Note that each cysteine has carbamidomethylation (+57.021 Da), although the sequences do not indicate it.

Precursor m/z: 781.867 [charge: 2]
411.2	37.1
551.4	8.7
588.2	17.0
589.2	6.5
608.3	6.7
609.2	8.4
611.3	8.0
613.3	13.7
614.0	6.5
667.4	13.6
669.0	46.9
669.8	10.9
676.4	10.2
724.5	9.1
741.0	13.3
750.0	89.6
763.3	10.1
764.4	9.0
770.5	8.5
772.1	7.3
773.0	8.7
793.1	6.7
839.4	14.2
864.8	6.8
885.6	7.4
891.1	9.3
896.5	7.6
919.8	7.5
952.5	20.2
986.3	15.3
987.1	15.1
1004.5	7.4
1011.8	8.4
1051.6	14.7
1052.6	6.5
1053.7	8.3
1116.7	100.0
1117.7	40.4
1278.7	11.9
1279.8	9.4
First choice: HM[Oxidation]NLVLGDSEEFR
Posterior probability: 0.90
Theoretical neutral mass: 1561.7195 Da | Intensity explained: 24% | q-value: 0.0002 | Protein match: Sm protein B (CHLRE_14g611150v5, A0A2K3CX88) | Protein positions: 37-49 | Residues the ladder does not order: H1-M2, N3-L4, G7-D8, S9-R13
Peaks accounted for:
y7-H2O^2+	411.2
b5	611.3
y5	667.4
b6	724.5
prec-H2O^2+	773.0
y7	839.4
b8	896.5
y8	952.5
y9	1051.6
y9 iso1	1052.6
y11	1278.7
y11 iso1	1279.8

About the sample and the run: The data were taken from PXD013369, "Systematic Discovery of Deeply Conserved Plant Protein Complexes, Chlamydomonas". Sample: Chlamydomonas reinhardtii. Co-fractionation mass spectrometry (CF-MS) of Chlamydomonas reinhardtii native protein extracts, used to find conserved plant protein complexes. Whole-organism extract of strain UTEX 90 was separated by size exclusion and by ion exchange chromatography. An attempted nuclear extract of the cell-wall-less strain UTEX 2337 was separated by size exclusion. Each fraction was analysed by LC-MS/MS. Sample conditions: run type: fraction series; strain: UTEX 2337 (cell wall-less); material: whole cells; extract: nuclear extract (CelLytic PN kit); method: size exclusion fractionation (BioSep-SEC-s4000), Orbitrap Fusion; fraction: 27. Proteins were proteolysed with trypsin. Fragment masses are of low resolution, good to about 0.5 m/z.